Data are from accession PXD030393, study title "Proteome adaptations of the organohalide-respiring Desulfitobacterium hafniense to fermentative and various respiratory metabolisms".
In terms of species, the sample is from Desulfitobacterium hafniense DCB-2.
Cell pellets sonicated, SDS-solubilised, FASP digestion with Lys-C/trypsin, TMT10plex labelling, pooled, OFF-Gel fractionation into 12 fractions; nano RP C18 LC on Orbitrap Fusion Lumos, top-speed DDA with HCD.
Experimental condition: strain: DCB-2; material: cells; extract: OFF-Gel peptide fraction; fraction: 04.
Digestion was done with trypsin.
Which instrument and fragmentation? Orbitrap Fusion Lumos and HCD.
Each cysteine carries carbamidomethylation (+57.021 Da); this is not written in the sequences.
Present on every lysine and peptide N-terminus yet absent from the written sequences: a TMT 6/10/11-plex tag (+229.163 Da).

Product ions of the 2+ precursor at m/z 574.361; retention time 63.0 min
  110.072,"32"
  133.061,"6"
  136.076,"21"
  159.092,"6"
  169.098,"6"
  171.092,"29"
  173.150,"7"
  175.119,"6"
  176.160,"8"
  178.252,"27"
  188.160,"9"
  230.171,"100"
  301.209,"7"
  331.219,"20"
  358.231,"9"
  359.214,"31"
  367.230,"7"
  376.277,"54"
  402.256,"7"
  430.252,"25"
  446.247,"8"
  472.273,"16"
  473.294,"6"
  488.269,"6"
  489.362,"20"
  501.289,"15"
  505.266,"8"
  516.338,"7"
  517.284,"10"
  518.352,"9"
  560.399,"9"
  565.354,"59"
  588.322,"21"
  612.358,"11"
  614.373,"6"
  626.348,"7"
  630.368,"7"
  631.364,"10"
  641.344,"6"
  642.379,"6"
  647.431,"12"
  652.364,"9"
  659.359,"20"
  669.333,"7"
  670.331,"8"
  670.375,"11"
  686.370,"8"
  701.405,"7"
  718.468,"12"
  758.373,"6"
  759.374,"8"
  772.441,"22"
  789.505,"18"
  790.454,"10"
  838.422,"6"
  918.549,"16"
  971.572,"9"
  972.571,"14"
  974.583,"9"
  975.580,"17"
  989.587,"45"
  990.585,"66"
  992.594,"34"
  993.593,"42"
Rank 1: EAASALK (confidence 99%)
Modified residues: only the fixed ones; Chemical formula: C45[13C]8H92N10[15N]2O15; Bond coverage: 6 of 6; From protein: Acetyl-coenzyme A carboxylase carboxyl transferase subunit alpha (accA, B8FTK8); Protein's organism: Desulfitobacterium hafniense; Measured neutral mass: 1146.707 Da; Stretches of unproven order: none
Interpreted peaks:
* 230.171 = cleaved tag
* 331.219 = a1
* 359.214 = b1
* 376.277 = y1
* 402.256 = a2
* 430.252 = b2
* 473.294 = a3
* 489.362 = y2
* 501.289 = b3
* 560.399 = y3
* 565.354 = precursor-H2O^2
* 588.322 = b4
* 631.364 = a5
* 641.344 = b5-H2O
* 647.431 = y4
* 659.359 = b5
* 718.468 = y5
* 772.441 = b6
* 789.505 = y6